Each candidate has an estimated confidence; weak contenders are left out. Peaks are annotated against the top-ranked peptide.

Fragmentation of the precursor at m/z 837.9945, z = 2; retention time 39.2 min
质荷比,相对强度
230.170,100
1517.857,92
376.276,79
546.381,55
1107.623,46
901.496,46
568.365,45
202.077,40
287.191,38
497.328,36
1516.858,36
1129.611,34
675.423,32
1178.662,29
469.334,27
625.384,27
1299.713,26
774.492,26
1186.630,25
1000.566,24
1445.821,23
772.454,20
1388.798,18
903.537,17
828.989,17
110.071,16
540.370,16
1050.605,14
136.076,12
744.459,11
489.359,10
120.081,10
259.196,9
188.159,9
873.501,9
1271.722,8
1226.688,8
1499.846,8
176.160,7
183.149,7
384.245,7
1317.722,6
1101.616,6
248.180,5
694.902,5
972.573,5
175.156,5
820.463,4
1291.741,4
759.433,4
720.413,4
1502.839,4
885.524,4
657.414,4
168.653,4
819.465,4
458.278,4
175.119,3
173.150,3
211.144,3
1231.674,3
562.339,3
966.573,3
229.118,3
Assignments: 120.081 = immonium F, 183.149 = internal PL-CO, 211.144 = internal PL, 229.118 = internal EV, 230.170 = cleaved tag, 259.196 = a1, 287.191 = b1, 376.276 = y1, 384.245 = b2, 469.334 = a3, 489.359 = y2, 497.328 = b3, 540.370 = a4, 546.381 = y3, 568.365 = b4, 625.384 = b5, 657.414 = y4-H2O, 675.423 = y4, 694.902 = y11²⁺, 744.459 = a6, 772.454 = b6, 774.492 = y5, 828.989 = p-H2O²⁺, 873.501 = a7, 885.524 = y6-H2O, 901.496 = b7, 903.537 = y6, 972.573 = a8, 1000.566 = b8, 1050.605 = y7, 1101.616 = a9, 1107.623 = y8, 1129.611 = b9, 1178.662 = y9, 1186.630 = b10, 1271.722 = a11, 1291.741 = y10, 1299.713 = b11, 1388.798 = y11
Interpretation: [+229.1629]-GPLAGFEVEGIK[+229.1629], 99%
Formula: C72[13C]8H129N15[15N]2O21
Calculated monoisotopic mass: 1673.9758 Da
Matched intensity: 74%
From protein: Elongation factor G (fusA, A0A1Z3W7D5)

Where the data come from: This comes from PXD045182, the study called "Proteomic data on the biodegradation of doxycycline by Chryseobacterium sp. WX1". Sample source (organism): Chryseobacterium sp. P567. Sample conditions: strain: WX1; material: cells; time: 24 h; medium: doxycycline degradation medium. The peptides come from proteins digested with trypsin. Data were collected with HCD fragmentation on Orbitrap Exploris 480.